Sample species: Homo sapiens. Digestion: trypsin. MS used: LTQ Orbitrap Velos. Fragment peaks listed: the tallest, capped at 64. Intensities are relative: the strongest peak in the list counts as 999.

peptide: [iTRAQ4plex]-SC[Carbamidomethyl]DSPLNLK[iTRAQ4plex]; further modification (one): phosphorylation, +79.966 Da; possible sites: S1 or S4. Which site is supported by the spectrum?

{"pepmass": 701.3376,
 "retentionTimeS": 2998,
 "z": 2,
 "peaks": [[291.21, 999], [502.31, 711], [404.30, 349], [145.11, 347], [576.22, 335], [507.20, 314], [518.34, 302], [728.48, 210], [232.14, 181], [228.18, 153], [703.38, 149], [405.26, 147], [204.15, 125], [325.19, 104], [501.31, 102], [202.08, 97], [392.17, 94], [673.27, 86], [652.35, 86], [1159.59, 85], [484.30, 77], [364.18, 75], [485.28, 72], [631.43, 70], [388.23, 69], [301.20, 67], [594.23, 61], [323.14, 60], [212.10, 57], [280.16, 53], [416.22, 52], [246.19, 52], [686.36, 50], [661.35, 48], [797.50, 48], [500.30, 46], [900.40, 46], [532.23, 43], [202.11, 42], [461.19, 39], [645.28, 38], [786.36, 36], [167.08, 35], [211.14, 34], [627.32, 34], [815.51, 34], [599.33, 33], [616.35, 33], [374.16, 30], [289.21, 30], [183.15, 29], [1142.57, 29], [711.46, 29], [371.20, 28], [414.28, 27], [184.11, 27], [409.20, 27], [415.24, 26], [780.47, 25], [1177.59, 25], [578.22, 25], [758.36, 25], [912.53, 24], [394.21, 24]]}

The answer is S4, corresponding to [iTRAQ4plex]-SC[Carbamidomethyl]DS[Phospho]PLNLK[iTRAQ4plex]. Fits S4, not S1: b1 at 232.14, b2 at 392.17 and b3 at 507.20.

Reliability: 99%
Explained peaks: 145.11 (intact tag); 183.15 (int. PL-CO); 204.15 (a1); 211.14 (int. PL); 232.14 (b1); 291.21 (y1); 325.19 (int. PLN); 364.18 (a2); 374.16 (b2-H2O); 392.17 (b2); 404.30 (y2); 501.31 (y3-NH3); 507.20 (b3); 518.34 (y3); 576.22 (b4-H3PO4); 631.43 (y4); 652.35 (precursor-H3PO4++); 673.27 (b5-H3PO4); 711.46 (y5-NH3); 728.48 (y5); 786.36 (b6-H3PO4); 797.50 (y6-H3PO4); 900.40 (b7-H3PO4); 912.53 (y7-H3PO4)